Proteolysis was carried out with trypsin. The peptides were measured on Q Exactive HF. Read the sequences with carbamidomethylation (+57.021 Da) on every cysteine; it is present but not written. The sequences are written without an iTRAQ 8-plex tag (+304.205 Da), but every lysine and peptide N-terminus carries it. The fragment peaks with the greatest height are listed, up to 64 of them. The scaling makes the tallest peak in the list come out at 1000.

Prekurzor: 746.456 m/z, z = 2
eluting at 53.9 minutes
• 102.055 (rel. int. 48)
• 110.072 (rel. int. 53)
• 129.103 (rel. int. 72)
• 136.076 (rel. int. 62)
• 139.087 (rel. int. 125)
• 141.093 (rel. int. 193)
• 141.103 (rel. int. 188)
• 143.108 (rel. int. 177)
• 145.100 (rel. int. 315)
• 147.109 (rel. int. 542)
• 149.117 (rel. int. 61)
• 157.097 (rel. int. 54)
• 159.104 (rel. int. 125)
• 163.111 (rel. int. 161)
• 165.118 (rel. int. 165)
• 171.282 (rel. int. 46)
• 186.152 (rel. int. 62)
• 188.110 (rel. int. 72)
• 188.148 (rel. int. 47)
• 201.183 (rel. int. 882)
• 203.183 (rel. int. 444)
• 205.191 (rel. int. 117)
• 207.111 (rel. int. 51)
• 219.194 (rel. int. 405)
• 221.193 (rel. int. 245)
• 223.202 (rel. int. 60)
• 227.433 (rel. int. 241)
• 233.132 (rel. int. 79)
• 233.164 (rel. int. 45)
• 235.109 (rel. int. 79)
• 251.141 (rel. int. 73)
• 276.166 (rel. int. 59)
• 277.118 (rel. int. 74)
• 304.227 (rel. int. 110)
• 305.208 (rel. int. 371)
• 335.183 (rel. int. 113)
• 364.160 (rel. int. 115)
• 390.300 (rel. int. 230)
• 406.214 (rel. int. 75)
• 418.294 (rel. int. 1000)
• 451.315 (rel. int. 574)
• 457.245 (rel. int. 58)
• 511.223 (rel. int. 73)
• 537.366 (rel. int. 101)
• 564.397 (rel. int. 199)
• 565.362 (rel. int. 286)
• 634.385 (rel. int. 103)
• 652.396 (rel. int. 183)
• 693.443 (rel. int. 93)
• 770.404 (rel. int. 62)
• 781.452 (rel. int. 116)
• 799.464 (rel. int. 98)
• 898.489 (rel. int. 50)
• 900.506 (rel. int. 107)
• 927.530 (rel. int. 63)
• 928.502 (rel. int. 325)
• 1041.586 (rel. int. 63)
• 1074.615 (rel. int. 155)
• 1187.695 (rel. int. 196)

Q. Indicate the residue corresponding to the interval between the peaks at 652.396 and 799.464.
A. The gap amounts to 147.068; the matching residue is phenylalanine (F) at residue mass 147.068.

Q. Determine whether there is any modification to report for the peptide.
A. No, nothing to report.

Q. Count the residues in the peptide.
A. Its length is 7 residues.

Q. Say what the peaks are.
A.
y1	451.315
y2	564.397
y3	693.443
y5	927.530
y6	1074.615
b1	418.294
b2	565.362
b3	652.396
b4	799.464
b5	928.502
b6	1041.586
b3-18	634.385
b4-18	781.452
a1	390.300
a2	537.366
a5	900.506
immonium E	102.055
tag ion	305.208

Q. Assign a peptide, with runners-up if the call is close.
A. {"IFSFEIK": 0.99}